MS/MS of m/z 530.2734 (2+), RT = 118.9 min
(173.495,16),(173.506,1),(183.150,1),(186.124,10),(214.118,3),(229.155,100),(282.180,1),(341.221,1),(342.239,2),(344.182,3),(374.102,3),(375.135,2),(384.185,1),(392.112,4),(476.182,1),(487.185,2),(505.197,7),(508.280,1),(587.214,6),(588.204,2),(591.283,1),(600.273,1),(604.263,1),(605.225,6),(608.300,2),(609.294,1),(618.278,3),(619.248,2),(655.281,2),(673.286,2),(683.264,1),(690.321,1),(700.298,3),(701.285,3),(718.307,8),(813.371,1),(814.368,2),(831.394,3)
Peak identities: 229.155: y2 +PL, 342.239: y3 +L, 214.118: b2 +NV, 375.135: b3 +C(cm), 476.182: b4 +T, 605.225: b5 +E, 718.307: b6 +L, 831.394: b7 +L, 587.214: b5-H2O, 588.204: b5-NH3, 700.298: b6-H2O, 701.285: b6-NH3, 814.368: b7-NH3, 186.124: a2, 344.182: TEL internal, 374.102: C(cm)TE-H2O internal, 392.112: C(cm)TE internal, 505.197: C(cm)TEL internal
Putative peptide: NVC(cm)TELLPL, 99%
Molecular formula: C46H78N10O16S
Error: +0.4 ppm
Explained intensity: 79%
Measured neutral mass: 1058.532 Da
Specificity: one end was not made by the enzyme

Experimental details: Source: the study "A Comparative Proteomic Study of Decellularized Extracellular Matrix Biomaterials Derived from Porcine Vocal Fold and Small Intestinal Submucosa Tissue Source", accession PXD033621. Biological source: Sus scrofa. Recorded for this sample: material: vocal fold; treatment: decellularized. Proteolysis: trypsin. The data come from Orbitrap Fusion.